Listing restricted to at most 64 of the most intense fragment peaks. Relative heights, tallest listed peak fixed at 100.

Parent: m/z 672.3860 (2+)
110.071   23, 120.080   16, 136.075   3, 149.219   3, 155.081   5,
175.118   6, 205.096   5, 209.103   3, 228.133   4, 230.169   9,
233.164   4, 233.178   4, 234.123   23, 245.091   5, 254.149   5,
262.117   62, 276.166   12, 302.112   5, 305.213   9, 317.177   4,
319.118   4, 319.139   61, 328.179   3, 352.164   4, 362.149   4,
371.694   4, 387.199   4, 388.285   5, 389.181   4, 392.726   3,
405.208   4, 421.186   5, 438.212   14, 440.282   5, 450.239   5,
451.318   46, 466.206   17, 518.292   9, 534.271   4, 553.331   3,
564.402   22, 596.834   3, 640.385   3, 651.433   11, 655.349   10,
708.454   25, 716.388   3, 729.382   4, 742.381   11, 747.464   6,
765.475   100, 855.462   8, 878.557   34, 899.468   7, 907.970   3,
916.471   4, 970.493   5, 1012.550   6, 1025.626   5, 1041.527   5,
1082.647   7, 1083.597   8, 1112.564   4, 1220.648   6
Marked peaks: {"Imm-F": 120.08, "int(FG)": 205.10, "int(IGG)": 228.13, "a2": 234.12, "b2-NH3": 245.09, "b2": 262.12, "b3-NH3": 302.11, "intact tag": 305.21, "b3": 319.14, "int(FGF)": 352.16, "a4": 438.21, "y1": 451.32, "b4": 466.21, "y2": 564.40, "y3": 651.43, "y4": 708.45, "y5-H2O": 747.46, "y5": 765.48, "y6": 878.56, "y7": 1025.63, "y8": 1082.65}
Rank 1: NFGFIGGSLK[+304.2071]
Confidence: high
Modifications: a TMTpro tag on K10
Error: +0.3 ppm
Backbone bonds with an ion: 8 of 9
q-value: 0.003
Observed mass: 1342.757 Da

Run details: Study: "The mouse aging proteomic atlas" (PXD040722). Derived from Mus musculus. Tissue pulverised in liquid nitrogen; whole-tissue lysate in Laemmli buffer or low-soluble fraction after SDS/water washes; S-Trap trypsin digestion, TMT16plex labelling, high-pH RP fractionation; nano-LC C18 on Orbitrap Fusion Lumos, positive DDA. Sample details: strain: C57BL/6J; genotype: wild type; mixed in run: ages 6, 15, 24 and 30 months. The proteins had been digested by trypsin. Instrument used: Orbitrap Fusion Lumos.